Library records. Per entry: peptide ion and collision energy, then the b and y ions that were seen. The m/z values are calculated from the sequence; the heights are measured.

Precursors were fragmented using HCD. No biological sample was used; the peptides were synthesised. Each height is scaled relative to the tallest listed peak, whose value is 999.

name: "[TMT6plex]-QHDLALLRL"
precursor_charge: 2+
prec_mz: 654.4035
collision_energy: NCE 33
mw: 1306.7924
peaks:
- x: 288.203
  intensity: 60
  label: "y_2"
- x: 358.229
  intensity: 539
  label: "b_1"
- x: 362.203
  intensity: 170
  label: "b_4 2+"
- x: 397.722
  intensity: 559
  label: "b_5 2+"
- x: 401.287
  intensity: 50
  label: "y_3"
- x: 454.264
  intensity: 230
  label: "b_6 2+"
- x: 475.793
  intensity: 60
  label: "y_8 2+"
- x: 495.288
  intensity: 140
  label: "b_2"
- x: 510.806
  intensity: 50
  label: "b_7 2+"
- x: 514.371
  intensity: 40
  label: "y_4"
- x: 585.408
  intensity: 190
  label: "y_5"
- x: 588.856
  intensity: 360
  label: "b_8 2+"
- x: 610.315
  intensity: 999
  label: "b_3"
- x: 698.492
  intensity: 819
  label: "y_6"
- x: 723.399
  intensity: 80
  label: "b_4"
- x: 794.436
  intensity: 180
  label: "b_5"
- x: 813.519
  intensity: 120
  label: "y_7"
- x: 907.520
  intensity: 130
  label: "b_6"
- x: 950.578
  intensity: 240
  label: "y_8"
- x: 1020.604
  intensity: 60
  label: "b_7"

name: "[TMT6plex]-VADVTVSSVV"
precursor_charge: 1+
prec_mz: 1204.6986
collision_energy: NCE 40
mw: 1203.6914
peaks:
- x: 329.239
  intensity: 270
  label: "b_1"
- x: 400.276
  intensity: 150
  label: "b_2"
- x: 515.303
  intensity: 999
  label: "b_3"
- x: 614.371
  intensity: 190
  label: "b_4"
- x: 715.419
  intensity: 150
  label: "b_5"
- x: 814.487
  intensity: 20
  label: "b_6"
- x: 901.519
  intensity: 20
  label: "b_7"

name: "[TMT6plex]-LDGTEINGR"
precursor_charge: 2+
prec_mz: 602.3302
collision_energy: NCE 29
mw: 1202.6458
peaks:
- x: 175.119
  intensity: 190
  label: "y_1"
- x: 232.140
  intensity: 70
  label: "y_2"
- x: 343.254
  intensity: 360
  label: "b_1"
- x: 346.183
  intensity: 50
  label: "y_3"
- x: 458.281
  intensity: 999
  label: "b_2"
- x: 459.267
  intensity: 509
  label: "y_4"
- x: 515.303
  intensity: 60
  label: "b_3"
- x: 616.350
  intensity: 120
  label: "b_4"
- x: 745.393
  intensity: 649
  label: "b_5"
- x: 746.379
  intensity: 989
  label: "y_7"
- x: 858.477
  intensity: 250
  label: "b_6"
- x: 861.406
  intensity: 290
  label: "y_8"
- x: 972.520
  intensity: 140
  label: "b_7"
- x: 1029.541
  intensity: 130
  label: "b_8"

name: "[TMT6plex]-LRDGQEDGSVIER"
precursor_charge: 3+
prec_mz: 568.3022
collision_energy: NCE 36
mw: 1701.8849
peaks:
- x: 175.119
  intensity: 769
  label: "y_1"
- x: 250.181
  intensity: 50
  label: "b_2 2+"
- x: 304.162
  intensity: 100
  label: "y_2"
- x: 307.695
  intensity: 320
  label: "b_3 2+"
- x: 336.206
  intensity: 80
  label: "b_4 2+"
- x: 343.254
  intensity: 40
  label: "b_1"
- x: 400.235
  intensity: 120
  label: "b_5 2+"
- x: 417.246
  intensity: 240
  label: "y_3"
- x: 464.756
  intensity: 210
  label: "b_6 2+"
- x: 516.314
  intensity: 170
  label: "y_4"
- x: 522.270
  intensity: 999
  label: "b_7 2+"
- x: 550.780
  intensity: 140
  label: "b_8 2+"
- x: 594.296
  intensity: 899
  label: "b_9 2+"
- x: 603.346
  intensity: 140
  label: "y_5"
- x: 614.382
  intensity: 40
  label: "b_3"
- x: 643.831
  intensity: 909
  label: "b_10 2+"
- x: 660.367
  intensity: 829
  label: "y_6"
- x: 671.404
  intensity: 120
  label: "b_4"
- x: 680.826
  intensity: 50
  label: "y_12 2+"
- x: 700.373
  intensity: 380
  label: "b_11 2+"
- x: 764.894
  intensity: 450
  label: "b_12 2+"
- x: 775.394
  intensity: 470
  label: "y_7"
- x: 904.437
  intensity: 180
  label: "y_8"
- x: 1032.496
  intensity: 30
  label: "y_9"
- x: 1043.532
  intensity: 10
  label: "b_7"
- x: 1089.517
  intensity: 160
  label: "y_10"
- x: 1187.585
  intensity: 110
  label: "b_9"
- x: 1204.544
  intensity: 50
  label: "y_11"
- x: 1286.654
  intensity: 100
  label: "b_10"

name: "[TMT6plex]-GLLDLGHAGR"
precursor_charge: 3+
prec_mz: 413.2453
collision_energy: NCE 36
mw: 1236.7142
peaks:
- x: 175.119
  intensity: 160
  label: "y_1"
- x: 220.622
  intensity: 380
  label: "y_4 2+"
- x: 232.140
  intensity: 120
  label: "y_2"
- x: 249.133
  intensity: 160
  label: "y_5 2+"
- x: 287.192
  intensity: 170
  label: "b_1"
- x: 303.178
  intensity: 579
  label: "y_3"
- x: 305.675
  intensity: 40
  label: "y_6 2+"
- x: 400.276
  intensity: 509
  label: "b_2"
- x: 440.236
  intensity: 200
  label: "y_4"
- x: 497.258
  intensity: 430
  label: "y_5"
- x: 513.360
  intensity: 230
  label: "b_3"
- x: 610.342
  intensity: 100
  label: "y_6"
- x: 628.387
  intensity: 999
  label: "b_4"
- x: 725.369
  intensity: 70
  label: "y_7"
- x: 741.471
  intensity: 50
  label: "b_5"
- x: 798.492
  intensity: 110
  label: "b_6"
- x: 838.453
  intensity: 20
  label: "y_8"

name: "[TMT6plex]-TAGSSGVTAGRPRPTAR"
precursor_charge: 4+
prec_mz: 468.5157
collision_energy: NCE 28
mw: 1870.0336
peaks:
- x: 175.119
  intensity: 83
  label: "y_1"
- x: 361.544
  intensity: 250
  label: "y_10 3+"
- x: 394.567
  intensity: 166
  label: "y_11 3+"
- x: 402.255
  intensity: 83
  label: "b_2"
- x: 413.574
  intensity: 250
  label: "y_12 3+"
- x: 442.585
  intensity: 83
  label: "y_13 3+"
- x: 444.257
  intensity: 250
  label: "y_4"
- x: 459.276
  intensity: 250
  label: "b_3"
- x: 476.602
  intensity: 416
  label: "b_13 3+"
- x: 491.289
  intensity: 250
  label: "y_9 2+"
- x: 514.282
  intensity: 166
  label: "y_16 3+"
- x: 541.812
  intensity: 916
  label: "y_10 2+"
- x: 546.308
  intensity: 333
  label: "b_4"
- x: 566.315
  intensity: 166
  label: "b_16 3+"
- x: 591.347
  intensity: 83
  label: "y_11 2+"
- x: 619.857
  intensity: 166
  label: "y_12 2+"
- x: 633.341
  intensity: 166
  label: "b_5"
- x: 663.373
  intensity: 166
  label: "y_13 2+"
- x: 690.362
  intensity: 999
  label: "b_6"
- x: 770.919
  intensity: 83
  label: "y_16 2+"
- x: 789.430
  intensity: 166
  label: "b_7"

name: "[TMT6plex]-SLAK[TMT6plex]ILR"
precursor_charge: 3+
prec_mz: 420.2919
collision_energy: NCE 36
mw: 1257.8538
peaks:
- x: 175.119
  intensity: 659
  label: "y_1"
- x: 288.203
  intensity: 50
  label: "y_2"
- x: 317.202
  intensity: 80
  label: "b_1"
- x: 379.776
  intensity: 20
  label: "y_4 2+"
- x: 401.287
  intensity: 40
  label: "y_3"
- x: 415.295
  intensity: 70
  label: "y_5 2+"
- x: 429.794
  intensity: 999
  label: "b_4 2+"
- x: 430.286
  intensity: 490
  label: "b_2"
- x: 471.837
  intensity: 110
  label: "y_6 2+"
- x: 486.336
  intensity: 529
  label: "b_5 2+"
- x: 501.323
  intensity: 80
  label: "b_3"
- x: 542.878
  intensity: 300
  label: "b_6 2+"
- x: 829.582
  intensity: 20
  label: "y_5"

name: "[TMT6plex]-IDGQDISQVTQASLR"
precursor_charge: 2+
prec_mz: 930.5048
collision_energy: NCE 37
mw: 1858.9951
peaks:
- x: 175.119
  intensity: 460
  label: "y_1"
- x: 288.203
  intensity: 70
  label: "y_2"
- x: 343.254
  intensity: 360
  label: "b_1"
- x: 375.235
  intensity: 80
  label: "y_3"
- x: 446.272
  intensity: 110
  label: "y_4"
- x: 458.281
  intensity: 899
  label: "b_2"
- x: 515.303
  intensity: 130
  label: "b_3"
- x: 574.331
  intensity: 90
  label: "y_5"
- x: 643.361
  intensity: 180
  label: "b_4"
- x: 675.378
  intensity: 150
  label: "y_6"
- x: 758.388
  intensity: 999
  label: "b_5"
- x: 759.381
  intensity: 180
  label: "y_14 2+"
- x: 774.447
  intensity: 100
  label: "y_7"
- x: 871.472
  intensity: 280
  label: "b_6"
- x: 902.505
  intensity: 100
  label: "y_8"
- x: 958.504
  intensity: 180
  label: "b_7"
- x: 989.537
  intensity: 250
  label: "y_9"
- x: 1086.563
  intensity: 260
  label: "b_8"
- x: 1102.621
  intensity: 579
  label: "y_10"
- x: 1185.631
  intensity: 140
  label: "b_9"
- x: 1217.648
  intensity: 140
  label: "y_11"
- x: 1286.679
  intensity: 50
  label: "b_10"
- x: 1345.707
  intensity: 40
  label: "y_12"
- x: 1402.729
  intensity: 579
  label: "y_13"
- x: 1414.738
  intensity: 30
  label: "b_11"
- x: 1485.775
  intensity: 20
  label: "b_12"
- x: 1517.755
  intensity: 250
  label: "y_14"
- x: 1572.807
  intensity: 10
  label: "b_13"

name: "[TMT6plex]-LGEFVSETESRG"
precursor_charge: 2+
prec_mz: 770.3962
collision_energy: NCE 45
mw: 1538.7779
peaks:
- x: 232.140
  intensity: 120
  label: "y_2"
- x: 319.172
  intensity: 949
  label: "y_3"
- x: 343.254
  intensity: 400
  label: "b_1"
- x: 400.276
  intensity: 280
  label: "b_2"
- x: 448.215
  intensity: 90
  label: "y_4"
- x: 529.318
  intensity: 999
  label: "b_3"
- x: 549.263
  intensity: 270
  label: "y_5"
- x: 676.387
  intensity: 779
  label: "b_4"
- x: 678.305
  intensity: 50
  label: "y_6"
- x: 765.337
  intensity: 110
  label: "y_7"
- x: 775.455
  intensity: 260
  label: "b_5"
- x: 862.487
  intensity: 120
  label: "b_6"
- x: 864.406
  intensity: 50
  label: "y_8"
- x: 991.530
  intensity: 80
  label: "b_7"
- x: 1011.474
  intensity: 90
  label: "y_9"
- x: 1140.517
  intensity: 40
  label: "y_10"
- x: 1197.538
  intensity: 70
  label: "y_11"

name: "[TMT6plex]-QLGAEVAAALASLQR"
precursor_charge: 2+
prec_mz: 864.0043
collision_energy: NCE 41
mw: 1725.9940
peaks:
- x: 175.119
  intensity: 420
  label: "y_1"
- x: 303.178
  intensity: 70
  label: "y_2"
- x: 358.229
  intensity: 999
  label: "b_1"
- x: 416.262
  intensity: 60
  label: "y_3"
- x: 471.313
  intensity: 250
  label: "b_2"
- x: 503.294
  intensity: 80
  label: "y_4"
- x: 528.334
  intensity: 260
  label: "b_3"
- x: 574.331
  intensity: 100
  label: "y_5"
- x: 599.371
  intensity: 220
  label: "b_4"
- x: 687.415
  intensity: 70
  label: "y_6"
- x: 728.414
  intensity: 609
  label: "b_5"
- x: 758.452
  intensity: 70
  label: "y_7"
- x: 827.482
  intensity: 270
  label: "b_6"
- x: 829.489
  intensity: 100
  label: "y_8"
- x: 898.520
  intensity: 250
  label: "b_7"
- x: 900.526
  intensity: 170
  label: "y_9"
- x: 969.557
  intensity: 240
  label: "b_8"
- x: 999.595
  intensity: 240
  label: "y_10"
- x: 1040.594
  intensity: 230
  label: "b_9"
- x: 1128.637
  intensity: 110
  label: "y_11"
- x: 1153.678
  intensity: 50
  label: "b_10"
- x: 1199.674
  intensity: 90
  label: "y_12"
- x: 1224.715
  intensity: 30
  label: "b_11"
- x: 1256.696
  intensity: 350
  label: "y_13"
- x: 1311.747
  intensity: 20
  label: "b_12"
- x: 1369.780
  intensity: 300
  label: "y_14"
- x: 1552.890
  intensity: 70
  label: "b_14"